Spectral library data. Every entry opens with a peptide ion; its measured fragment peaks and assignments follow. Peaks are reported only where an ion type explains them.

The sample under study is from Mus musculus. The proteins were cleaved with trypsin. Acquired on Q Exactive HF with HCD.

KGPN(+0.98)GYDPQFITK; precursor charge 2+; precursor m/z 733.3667
1105.495|19 "b(10)"
1068.526|16 "y(9)"
1011.522|5 "y(8)"
958.422|30 "b(9)"
715.298|7 "b(7)-H2O"
640.813|5 "y(11)++"
548.198|22 "internal PN(+0.98)GYD"
508.312|9 "y(4)"
490.304|6 "y(4)-H2O"
486.272|5 "internal PQFI"
438.197|6 "b(5)-NH3"
398.202|39 "b(4)"
373.187|19 "internal PQF"
361.243|17 "y(3)"
270.109|5 "internal GPN(+0.98)"
248.159|57 "y(2)"
230.150|6 "y(2)-H2O"
186.123|6 "b(2)"
147.112|74 "y(1)"
136.075|26 "immonium Y"
130.086|31 "y(1)-NH3"
129.102|100 "y(1)-H2O"
120.081|59 "immonium F"
ID confidence: 99%

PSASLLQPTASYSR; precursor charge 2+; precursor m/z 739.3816
1380.703|7 "y(13)"
1293.663|7 "y(12)"
1222.633|9 "y(11)"
1135.608|7 "y(10)"
1022.520|40 "y(9)"
909.433|34 "y(8)"
892.409|16 "y(8)-NH3"
781.380|100 "y(7)"
764.354|5 "y(7)-NH3"
569.325|5 "b(6)"
456.242|7 "b(5)"
438.234|18 "b(5)-H2O"
428.250|8 "a(5)"
343.160|23 "b(4)"
325.149|24 "b(4)-H2O"
315.167|7 "a(4)"
256.129|9 "b(3)"
242.150|4 "internal LQ"
238.118|20 "b(3)-H2O"
227.176|5 "internal LL"
185.092|19 "b(2)"
175.118|25 "y(1)"
167.081|16 "b(2)-H2O"
158.093|4 "y(1)-NH3"
157.096|6 "a(2)"
136.075|13 "immonium Y"
ID confidence: 99%

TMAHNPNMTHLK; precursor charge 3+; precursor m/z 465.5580
954.482|31 "y(8)"
840.437|62 "y(7)"
766.329|10 "b(7)"
743.385|33 "y(6)"
629.341|34 "y(5)"
555.232|33 "b(5)"
498.301|29 "y(4)"
441.190|21 "b(4)"
397.253|31 "y(3)"
260.196|34 "y(2)"
233.095|23 "b(2)"
205.100|100 "a(2)"
147.112|39 "y(1)"
130.086|31 "y(1)-NH3"
129.102|76 "y(1)-H2O"
ID confidence: 99%

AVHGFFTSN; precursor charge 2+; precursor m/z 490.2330
659.332|8 "b(6)"
512.259|12 "b(5)"
484.265|7 "a(5)"
365.192|16 "b(4)"
342.154|7 "internal HGF"
308.170|15 "b(3)"
290.159|9 "b(3)-H2O"
220.091|13 "y(2)"
203.066|17 "y(2)-NH3"
171.112|7 "b(2)"
143.117|12 "a(2)"
133.060|38 "y(1)"
120.081|100 "immonium F"
ID confidence: 99%